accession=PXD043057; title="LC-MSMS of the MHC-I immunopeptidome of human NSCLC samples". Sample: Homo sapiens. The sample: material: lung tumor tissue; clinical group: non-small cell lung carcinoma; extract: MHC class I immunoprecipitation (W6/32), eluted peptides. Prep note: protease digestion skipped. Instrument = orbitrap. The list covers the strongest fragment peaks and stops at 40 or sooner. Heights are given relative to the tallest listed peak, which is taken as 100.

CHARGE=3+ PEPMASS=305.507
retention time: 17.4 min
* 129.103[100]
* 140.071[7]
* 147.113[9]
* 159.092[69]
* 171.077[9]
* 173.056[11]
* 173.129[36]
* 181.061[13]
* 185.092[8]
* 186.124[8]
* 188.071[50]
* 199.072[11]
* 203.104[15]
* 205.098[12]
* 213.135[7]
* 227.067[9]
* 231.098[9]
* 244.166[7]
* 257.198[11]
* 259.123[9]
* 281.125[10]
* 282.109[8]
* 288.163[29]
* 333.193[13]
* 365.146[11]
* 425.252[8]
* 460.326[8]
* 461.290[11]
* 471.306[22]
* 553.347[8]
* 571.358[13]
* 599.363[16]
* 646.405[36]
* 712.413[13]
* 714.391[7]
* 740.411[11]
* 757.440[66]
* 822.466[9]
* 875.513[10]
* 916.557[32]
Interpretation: SLDGAARPK, 90%
PTMs: none; Formula: C38H67N13O13; Backbone bonds with an ion: 5 of 8; From protein: Transcription factor Sp6 (SP6, Q3SY56); Neutral mass: 913.499 Da; Order not shown by the fragments: S1-L2, G4-A5, A6-R7
Peak annotations:
  147.113 y1
  244.166 y2
  471.306 y4
  599.363 y6
  714.391 y7
  129.103 y1-H2O
  173.129 a2